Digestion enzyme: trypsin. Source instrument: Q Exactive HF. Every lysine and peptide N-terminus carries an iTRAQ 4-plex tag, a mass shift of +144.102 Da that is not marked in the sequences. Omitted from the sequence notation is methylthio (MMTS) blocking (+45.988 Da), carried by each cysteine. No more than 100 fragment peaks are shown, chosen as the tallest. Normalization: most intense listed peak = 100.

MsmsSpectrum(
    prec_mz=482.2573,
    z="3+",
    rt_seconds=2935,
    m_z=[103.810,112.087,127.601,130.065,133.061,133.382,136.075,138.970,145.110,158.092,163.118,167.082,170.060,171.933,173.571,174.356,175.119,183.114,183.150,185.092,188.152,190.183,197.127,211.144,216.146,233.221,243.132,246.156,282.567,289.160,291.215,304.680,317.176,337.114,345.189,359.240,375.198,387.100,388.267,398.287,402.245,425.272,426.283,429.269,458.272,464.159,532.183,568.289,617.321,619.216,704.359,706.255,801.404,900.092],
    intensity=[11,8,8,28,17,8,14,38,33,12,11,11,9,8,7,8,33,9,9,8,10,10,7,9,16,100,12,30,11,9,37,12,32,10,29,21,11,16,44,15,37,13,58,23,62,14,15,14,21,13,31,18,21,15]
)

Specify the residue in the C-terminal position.
R, that is, arginine.

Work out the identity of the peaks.
y_1 +R = 175.12 | y_2 +A = 246.16 | y_3 +E = 375.20 | y_5 +LE = 617.32 | y_6 +S = 704.36 | y_7 +P = 801.40 | b_2 +EA = 345.19 | b_3 +L = 458.27 | y_1-NH3 = 158.09 | Imm-R-NH3 = 112.09 | intact tag = 145.11

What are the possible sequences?
1) EALWPSLEEAR - high

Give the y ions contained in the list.
y1, y2, y3, y5, y6 and y7.